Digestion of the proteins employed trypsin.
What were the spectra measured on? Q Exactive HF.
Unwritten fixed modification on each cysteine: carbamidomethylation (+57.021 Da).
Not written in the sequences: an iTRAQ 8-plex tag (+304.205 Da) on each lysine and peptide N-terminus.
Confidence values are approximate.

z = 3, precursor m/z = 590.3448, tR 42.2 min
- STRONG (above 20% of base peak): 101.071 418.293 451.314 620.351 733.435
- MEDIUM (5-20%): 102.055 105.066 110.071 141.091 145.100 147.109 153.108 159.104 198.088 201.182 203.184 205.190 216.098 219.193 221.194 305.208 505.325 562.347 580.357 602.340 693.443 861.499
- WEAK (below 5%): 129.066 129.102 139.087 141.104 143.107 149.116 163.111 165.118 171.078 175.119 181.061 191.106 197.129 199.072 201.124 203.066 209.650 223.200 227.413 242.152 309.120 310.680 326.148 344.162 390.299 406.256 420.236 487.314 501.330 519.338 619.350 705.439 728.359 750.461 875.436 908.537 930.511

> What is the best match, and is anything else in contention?
ISDIQSQLEK
P(correct): 99%

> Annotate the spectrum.
b3 620.351
imm. Q 101.071
b1 418.293
y1 451.314
b4 733.435
y2 580.357
y3 693.443
internal-QS 216.098
y2-18 562.347
b5 861.499
internal-QS-18 198.088
b2 505.325
b3-18 602.340
imm. E 102.055
a1 390.299
b6-18 930.511
y5 908.537
a4 705.439
b2-18 487.314
internal-SD 203.066

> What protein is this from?
ATP-dependent RNA helicase (A0A8C2R963), residues 651 to 660 (not unique: other genes encoding it, 2).

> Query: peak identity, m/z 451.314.
Identity of m/z 451.314: y1 - the last residue (K), charge 1+.

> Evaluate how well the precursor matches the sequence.
From the calculated m/z, 590.3470, an error of -3.7 ppm follows.